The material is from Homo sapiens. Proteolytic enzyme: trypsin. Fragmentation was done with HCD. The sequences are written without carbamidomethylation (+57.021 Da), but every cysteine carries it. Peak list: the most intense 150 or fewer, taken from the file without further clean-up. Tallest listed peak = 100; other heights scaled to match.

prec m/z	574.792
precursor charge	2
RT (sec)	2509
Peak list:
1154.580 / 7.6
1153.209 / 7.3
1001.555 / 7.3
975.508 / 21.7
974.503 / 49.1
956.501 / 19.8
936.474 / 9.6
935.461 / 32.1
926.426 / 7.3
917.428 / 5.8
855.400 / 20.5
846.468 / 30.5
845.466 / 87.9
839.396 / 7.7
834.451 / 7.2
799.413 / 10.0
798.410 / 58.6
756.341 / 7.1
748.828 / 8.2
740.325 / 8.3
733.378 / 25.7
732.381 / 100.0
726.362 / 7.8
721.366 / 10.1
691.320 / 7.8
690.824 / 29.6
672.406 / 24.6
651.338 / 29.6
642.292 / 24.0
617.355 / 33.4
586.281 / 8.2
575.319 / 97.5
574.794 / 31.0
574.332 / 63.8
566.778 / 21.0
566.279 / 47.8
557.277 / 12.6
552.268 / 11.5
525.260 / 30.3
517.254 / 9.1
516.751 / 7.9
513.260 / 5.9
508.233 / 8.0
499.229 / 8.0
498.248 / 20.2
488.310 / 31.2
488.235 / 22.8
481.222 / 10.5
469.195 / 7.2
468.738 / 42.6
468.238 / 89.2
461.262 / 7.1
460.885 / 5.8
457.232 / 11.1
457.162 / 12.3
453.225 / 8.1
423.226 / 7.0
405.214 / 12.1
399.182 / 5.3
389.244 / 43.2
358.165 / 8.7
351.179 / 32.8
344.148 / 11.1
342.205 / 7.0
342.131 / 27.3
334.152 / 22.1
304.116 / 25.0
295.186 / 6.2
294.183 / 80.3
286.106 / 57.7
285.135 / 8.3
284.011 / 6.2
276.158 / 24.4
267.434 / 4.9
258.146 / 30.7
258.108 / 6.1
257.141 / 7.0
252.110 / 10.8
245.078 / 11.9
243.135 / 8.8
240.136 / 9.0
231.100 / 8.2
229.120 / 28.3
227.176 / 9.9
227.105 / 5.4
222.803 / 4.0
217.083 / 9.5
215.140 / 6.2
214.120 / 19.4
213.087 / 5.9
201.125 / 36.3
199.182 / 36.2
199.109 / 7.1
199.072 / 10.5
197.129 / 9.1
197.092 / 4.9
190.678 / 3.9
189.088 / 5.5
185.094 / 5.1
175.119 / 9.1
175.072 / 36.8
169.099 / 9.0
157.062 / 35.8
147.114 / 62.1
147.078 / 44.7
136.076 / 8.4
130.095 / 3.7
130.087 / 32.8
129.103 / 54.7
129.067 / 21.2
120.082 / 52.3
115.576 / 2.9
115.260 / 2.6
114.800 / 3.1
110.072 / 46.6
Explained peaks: y1 +K (147.11); y2 +E (276.16); y3 +L (389.24); y4 +V (488.31); y5 +E (617.36); y6 +D (732.38); y7 +L (845.47); y8 +Q(+0.98) (974.50); b2 +SS (175.07); b3 +Q(+0.98) (304.12); y1-H2O (129.10); y1-NH3 (130.09); y2-H2O (258.15); y8-H2O (956.50); b2-H2O (157.06); b3-H2O (286.11); a2 (147.08); precursor-NH3++ (566.28); precursor++ (574.79); internal-EVL (342.21); internal-DEV (344.15); internal-Q(+0.98)LD (358.17); internal-LDEV (457.23); precursor-NH3++ iso1 (566.78); y6 iso1 (733.38); y7 iso1 (846.47); y8 iso1 (975.51)
Best match: SSQ(+0.98)LDEVLEK (0.99)
Modified residues: deamidation on Q3; Chemical formula: C48H81N11O21; Calculated monoisotopic mass: 1147.5608 Da; Share of listed intensity explained: 40%; Cleavages seen: 8 of 9; Protein's organism: Homo sapiens; Neutral mass: 1147.569 Da; Stretches of unproven order: none